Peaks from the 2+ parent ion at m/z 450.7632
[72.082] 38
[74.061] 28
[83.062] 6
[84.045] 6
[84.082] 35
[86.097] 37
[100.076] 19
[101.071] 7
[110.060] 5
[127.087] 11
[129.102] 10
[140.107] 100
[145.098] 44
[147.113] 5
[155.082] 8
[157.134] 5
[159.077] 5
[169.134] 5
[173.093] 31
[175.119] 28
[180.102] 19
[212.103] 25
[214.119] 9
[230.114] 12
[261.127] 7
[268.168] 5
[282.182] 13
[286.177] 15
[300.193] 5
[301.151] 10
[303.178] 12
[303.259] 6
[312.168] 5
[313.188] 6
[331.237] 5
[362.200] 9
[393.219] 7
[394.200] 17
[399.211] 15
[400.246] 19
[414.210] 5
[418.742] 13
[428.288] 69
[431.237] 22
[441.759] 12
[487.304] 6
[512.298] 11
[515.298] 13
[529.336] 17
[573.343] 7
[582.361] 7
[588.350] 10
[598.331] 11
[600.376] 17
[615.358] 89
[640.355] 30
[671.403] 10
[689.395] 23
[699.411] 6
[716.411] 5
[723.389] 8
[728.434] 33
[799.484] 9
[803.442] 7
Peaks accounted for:
ion	m/z
y1+ +K	147.11
y2+ +K(prop)	331.24
y3+ +P	428.29
y4+ +T	529.34
y5+ +A	600.38
y6+ +A	671.40
y7+ +G	728.43
b2+ +AT	173.09
b3+ +G	230.11
b4+ +A	301.15
y1-H2O+	129.10
y5-H2O+	582.36
b2-H2O+	155.08
b3-H2O+	212.10
a2+	145.10
p-H2O++	441.76
imm T	74.06
imm K-NH3	84.08
Proposed peptide: ATGAATPK(prop)K
ID confidence: probable, 90%
Other contenders: n/a
PTMs: propionylation on K8; Calculated monoisotopic mass: 899.5076 Da; Precursor error: +4.7 ppm; Explained intensity: 34%; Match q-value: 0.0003; Protein match: Histone H1.4 (H1-4, P10412); Species: Homo sapiens; Measured neutral mass: 899.512 Da

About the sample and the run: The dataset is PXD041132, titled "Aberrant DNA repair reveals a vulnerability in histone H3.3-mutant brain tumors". Sample species: Homo sapiens. The sample: strain: U2OS; material: cells (histone gel bands from total extract). Cleaved with trypsin. The measurements used Q Exactive HF as the mass spectrometer and HCD for fragmentation.